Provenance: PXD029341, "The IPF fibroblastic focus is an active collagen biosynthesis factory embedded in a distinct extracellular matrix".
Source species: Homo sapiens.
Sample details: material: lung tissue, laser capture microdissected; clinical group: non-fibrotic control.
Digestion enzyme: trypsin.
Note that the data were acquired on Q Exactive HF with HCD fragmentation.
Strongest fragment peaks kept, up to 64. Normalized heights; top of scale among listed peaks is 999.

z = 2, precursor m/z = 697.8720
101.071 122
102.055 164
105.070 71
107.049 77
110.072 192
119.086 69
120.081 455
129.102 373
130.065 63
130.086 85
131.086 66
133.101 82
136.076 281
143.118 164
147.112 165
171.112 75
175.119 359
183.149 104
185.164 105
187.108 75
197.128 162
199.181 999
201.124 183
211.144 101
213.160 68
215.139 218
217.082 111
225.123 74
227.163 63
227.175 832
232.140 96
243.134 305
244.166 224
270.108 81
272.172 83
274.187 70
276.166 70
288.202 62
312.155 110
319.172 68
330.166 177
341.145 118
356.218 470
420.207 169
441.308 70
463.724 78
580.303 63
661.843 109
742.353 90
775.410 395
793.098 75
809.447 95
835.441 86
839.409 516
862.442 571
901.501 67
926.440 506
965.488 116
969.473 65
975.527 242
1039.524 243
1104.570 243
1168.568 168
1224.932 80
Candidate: LLEISPYM[+15.9949]LSGR
Confidence in the match: almost certain, 99%
Formula: C62H103N15O19S
Monoisotopic mass: 1393.7275 Da
Matched intensity: 63%
Backbone bonds with an ion: 8 of 11
Observed mass: 1393.729 Da
Residues the ladder does not order: Y7-L9
What each peak is: 199.181 is a2+; 227.175 is b2+; 862.442 is y8-CH4SO+; 839.409 is y7+; 926.440 is y8+; 356.218 is b3+; 775.410 is y7-CH4SO+; 175.119 is y1+; 243.134 is int LE; 136.076 is Y immonium; 1039.524 is y9+; 1104.570 is y10-CH4SO+; 975.527 is y9-CH4SO+; 215.139 is int LE-CO; 201.124 is int IS; 330.166 is int EIS; 420.207 is y7++; 1168.568 is y10+; 102.055 is E immonium; 312.155 is int EIS-H2O; 232.140 is y2+; 742.353 is y6+; 463.724 is y8++; 225.123 is int LE-H2O; 319.172 is y3+